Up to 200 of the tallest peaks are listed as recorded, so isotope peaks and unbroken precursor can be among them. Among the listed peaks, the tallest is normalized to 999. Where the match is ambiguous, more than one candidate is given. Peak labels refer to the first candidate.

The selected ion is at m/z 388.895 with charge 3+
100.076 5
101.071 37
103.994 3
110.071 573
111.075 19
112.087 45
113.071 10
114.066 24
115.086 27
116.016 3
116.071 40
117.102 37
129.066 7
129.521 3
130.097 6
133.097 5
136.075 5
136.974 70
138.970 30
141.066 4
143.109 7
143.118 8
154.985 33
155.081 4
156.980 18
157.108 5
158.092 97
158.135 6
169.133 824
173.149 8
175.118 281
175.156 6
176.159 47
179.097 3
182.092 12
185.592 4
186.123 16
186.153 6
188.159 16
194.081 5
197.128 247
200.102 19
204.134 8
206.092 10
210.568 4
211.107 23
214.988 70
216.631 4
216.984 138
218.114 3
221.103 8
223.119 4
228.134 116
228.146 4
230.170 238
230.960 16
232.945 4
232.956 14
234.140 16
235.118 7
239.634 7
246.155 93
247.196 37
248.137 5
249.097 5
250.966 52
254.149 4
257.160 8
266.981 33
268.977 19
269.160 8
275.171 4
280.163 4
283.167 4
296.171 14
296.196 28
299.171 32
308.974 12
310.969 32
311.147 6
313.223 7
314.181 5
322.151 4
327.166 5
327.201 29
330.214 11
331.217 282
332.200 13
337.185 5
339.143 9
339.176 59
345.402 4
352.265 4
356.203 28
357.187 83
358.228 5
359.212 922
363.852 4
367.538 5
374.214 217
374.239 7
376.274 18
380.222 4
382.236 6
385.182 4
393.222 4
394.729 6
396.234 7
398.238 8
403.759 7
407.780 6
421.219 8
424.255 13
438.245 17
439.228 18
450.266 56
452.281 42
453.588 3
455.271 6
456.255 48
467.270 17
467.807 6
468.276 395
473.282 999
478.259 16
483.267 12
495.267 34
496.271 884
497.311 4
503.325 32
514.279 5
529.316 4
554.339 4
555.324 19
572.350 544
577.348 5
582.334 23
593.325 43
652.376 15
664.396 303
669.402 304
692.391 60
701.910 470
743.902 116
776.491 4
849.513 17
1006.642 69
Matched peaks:
mz,ion
175.118,y1
246.155,y2
374.214,y3
473.282,y4
572.350,y5
669.402,y6
359.212,b1
496.271,b2
593.325,b3
692.391,b4
396.234,b5++
157.108,y1-H2O
158.092,y1-NH3
228.146,y2-H2O
356.203,y3-H2O
357.187,y3-NH3
179.097,y3-NH3++
455.271,y4-H2O
456.255,y4-NH3
555.324,y5-NH3
652.376,y6-NH3
478.259,b2-H2O
239.634,b2-H2O++
331.217,a1
468.276,a2
664.396,a4
169.133,internal PV-CO
197.128,internal PV
200.102,internal QA
228.134,internal VQ
235.118,internal HP
296.196,internal PVV
299.171,internal VQA
327.201,internal VVQ
398.238,internal VVQA
424.255,internal PVVQ
101.071,imm. Q
110.071,imm. H
112.087,imm. R-NH3
230.170,tag ion
111.075,imm. H iso1
Likeliest peptide: (+229.16)-EHPVVQAR - 99%
Mods: a TMT 6/10/11-plex tag on the N-terminus
Elemental formula: C48[13C]4H86N15[15N]O14
Calculated mass: 1163.6614 Da
Matched intensity: 78%
Bonds covered: 7 of 7
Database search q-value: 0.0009
Protein match: RNA helicase (NEMVEDRAFT_v1g114611, A7SDX5)
Taxon: Nematostella vectensis
Measured neutral mass: 1163.663 Da

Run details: Source species: Nematostella vectensis. Experimental condition: material: decellularized mesoglea (extracellular matrix). Peptides were produced with trypsin as the protease. Tandem mass spectra were obtained on Q Exactive.